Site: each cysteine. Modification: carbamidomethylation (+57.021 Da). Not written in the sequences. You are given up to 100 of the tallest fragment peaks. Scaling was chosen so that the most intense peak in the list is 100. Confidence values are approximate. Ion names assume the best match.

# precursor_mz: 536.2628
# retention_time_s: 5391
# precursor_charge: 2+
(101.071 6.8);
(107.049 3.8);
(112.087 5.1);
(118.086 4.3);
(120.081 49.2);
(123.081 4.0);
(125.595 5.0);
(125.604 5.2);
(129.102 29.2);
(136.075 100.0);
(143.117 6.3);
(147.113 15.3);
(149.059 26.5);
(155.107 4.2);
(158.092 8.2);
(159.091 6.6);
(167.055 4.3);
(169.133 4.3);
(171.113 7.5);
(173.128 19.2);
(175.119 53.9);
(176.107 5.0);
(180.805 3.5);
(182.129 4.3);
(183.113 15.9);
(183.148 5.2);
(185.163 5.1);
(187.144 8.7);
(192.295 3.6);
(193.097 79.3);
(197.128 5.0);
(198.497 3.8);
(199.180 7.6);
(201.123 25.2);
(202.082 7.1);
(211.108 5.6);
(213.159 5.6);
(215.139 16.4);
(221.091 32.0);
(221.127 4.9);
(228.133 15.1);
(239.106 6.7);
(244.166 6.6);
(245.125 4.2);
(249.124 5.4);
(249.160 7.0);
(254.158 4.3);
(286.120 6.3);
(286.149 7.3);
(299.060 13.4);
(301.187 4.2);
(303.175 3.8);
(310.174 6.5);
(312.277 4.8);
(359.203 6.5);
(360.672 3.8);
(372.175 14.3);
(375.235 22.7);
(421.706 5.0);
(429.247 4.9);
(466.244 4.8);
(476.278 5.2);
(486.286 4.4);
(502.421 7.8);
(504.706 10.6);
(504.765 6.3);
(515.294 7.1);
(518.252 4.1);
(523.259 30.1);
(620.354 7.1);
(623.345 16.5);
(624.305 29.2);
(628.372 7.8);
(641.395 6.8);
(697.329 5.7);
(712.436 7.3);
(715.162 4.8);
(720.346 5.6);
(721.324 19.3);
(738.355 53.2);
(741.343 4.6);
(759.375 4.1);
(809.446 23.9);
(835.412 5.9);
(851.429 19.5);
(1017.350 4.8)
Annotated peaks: y1 +R at 175.119; y2 +Q at 303.175; y3 +Y at 466.244; y4 +G at 523.259; y5 +T at 624.305; y6 +N at 738.355; y7 +L at 851.429; b2 +GY at 221.091; y1-NH3 at 158.092; y2-NH3 at 286.149; y6-H2O at 720.346; y6-NH3 at 721.324; y6-H2O²⁺ at 360.672; a2 at 193.097; int(LN) at 228.133; immonium Q at 101.071; immonium R-NH3 at 112.087; immonium Y at 136.075
Peptide: GYLNTGYQR, probability 0.99
Elemental formula: C47H70N14O15; Intensity explained: 44%; Bond coverage: 7 of 8; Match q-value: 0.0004; Protein match: Alpha-2-macroglobulin (A2M, P01023); Protein positions: 1006-1014; Observed mass: 1070.511 Da

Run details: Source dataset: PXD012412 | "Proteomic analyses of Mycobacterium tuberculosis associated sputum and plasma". Species in the dataset: Mycobacterium tuberculosis and Homo sapiens. The sample: extract: FASP tryptic digest. Enzyme used for proteolysis: trypsin. Instrument: Q Exactive (fragmentation by HCD).